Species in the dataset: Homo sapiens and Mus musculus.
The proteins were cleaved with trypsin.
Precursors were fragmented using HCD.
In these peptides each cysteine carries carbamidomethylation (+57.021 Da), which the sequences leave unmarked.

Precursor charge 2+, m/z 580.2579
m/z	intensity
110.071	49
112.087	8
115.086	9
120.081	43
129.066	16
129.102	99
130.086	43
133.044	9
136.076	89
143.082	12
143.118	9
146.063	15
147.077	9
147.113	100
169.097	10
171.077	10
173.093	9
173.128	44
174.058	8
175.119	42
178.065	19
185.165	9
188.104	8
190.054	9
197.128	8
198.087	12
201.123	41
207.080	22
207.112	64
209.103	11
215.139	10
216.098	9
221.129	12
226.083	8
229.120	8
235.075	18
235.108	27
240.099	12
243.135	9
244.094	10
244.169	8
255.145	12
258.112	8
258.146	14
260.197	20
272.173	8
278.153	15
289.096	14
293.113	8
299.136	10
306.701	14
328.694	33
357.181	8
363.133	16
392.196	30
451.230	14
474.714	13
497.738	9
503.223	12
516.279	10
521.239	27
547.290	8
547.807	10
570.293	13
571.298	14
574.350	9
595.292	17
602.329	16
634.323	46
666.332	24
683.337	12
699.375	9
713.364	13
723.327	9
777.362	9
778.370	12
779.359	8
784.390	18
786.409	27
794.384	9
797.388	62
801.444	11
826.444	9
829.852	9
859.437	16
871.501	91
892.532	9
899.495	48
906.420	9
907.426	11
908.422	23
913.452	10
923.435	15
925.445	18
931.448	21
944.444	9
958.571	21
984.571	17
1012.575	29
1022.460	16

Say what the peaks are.
147.113: y1 | 278.153: y2 | 392.196: y3 | 521.239: y4 | 634.323: y5 | 797.388: y6 | 925.445: y7 | 235.075: b2 | 363.133: b3 | 129.102: y1-H2O | 130.086: y1-NH3 | 503.223: y4-H2O | 907.426: y7-H2O | 908.422: y7-NH3 | 497.738: y8-H2O²⁺ | 171.077: b2-CH4SO | 299.136: b3-CH4SO | 207.080: a2 | 136.076: immonium Y

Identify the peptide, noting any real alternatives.
M[+15.9949]SQYLENMK 0.99

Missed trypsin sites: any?
No.